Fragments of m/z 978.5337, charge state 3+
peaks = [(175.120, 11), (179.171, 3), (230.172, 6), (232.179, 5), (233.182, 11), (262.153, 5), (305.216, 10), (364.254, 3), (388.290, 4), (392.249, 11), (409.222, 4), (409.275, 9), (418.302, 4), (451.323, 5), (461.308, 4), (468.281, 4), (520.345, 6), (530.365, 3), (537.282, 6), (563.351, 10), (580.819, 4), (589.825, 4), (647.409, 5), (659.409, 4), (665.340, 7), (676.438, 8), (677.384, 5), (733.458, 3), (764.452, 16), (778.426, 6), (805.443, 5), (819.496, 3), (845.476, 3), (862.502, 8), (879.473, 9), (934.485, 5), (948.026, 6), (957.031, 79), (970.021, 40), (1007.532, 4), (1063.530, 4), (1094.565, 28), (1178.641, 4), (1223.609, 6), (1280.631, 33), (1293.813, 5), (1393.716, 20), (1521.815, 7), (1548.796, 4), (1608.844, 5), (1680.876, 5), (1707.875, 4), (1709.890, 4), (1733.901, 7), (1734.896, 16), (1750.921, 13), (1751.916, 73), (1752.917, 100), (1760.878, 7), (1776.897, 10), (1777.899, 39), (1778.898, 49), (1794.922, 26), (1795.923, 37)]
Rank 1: [+304.2071]-LGSDGAEESM[+15.9949]ETLPK[+304.2071]PSEK[+304.2071] (very likely)
Mods: a TMTpro tag on the N-terminus, oxidation on M10, a TMTpro tag on K15 and a TMTpro tag on K19; Elemental formula: C107[13C]21H212N24[15N]6O44S; Intensity explained: 7%; Species: Mus musculus; Residues the ladder does not order: G2-D4, G5-A6, S9-L13, P14-K15, P16-E18
Ion assignments:
| m/z | ion |
|---|---|
| 305.216 | tag ion |
| 418.302 | b1 |
| 451.323 | y1 |
| 647.409 | y6²⁺ |
| 677.384 | b4 |
| 764.452 | y4 |
| 805.443 | b6 |
| 934.485 | b7 |
| 1063.530 | b8 |
| 1293.813 | y6 |

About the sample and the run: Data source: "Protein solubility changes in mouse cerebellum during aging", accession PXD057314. Species: Mus musculus. Sample conditions: run type: fraction series; material: cerebellum; fraction: 64. The protease here was trypsin. Peptides were fragmented with HCD and the spectra were recorded on Orbitrap Exploris 480.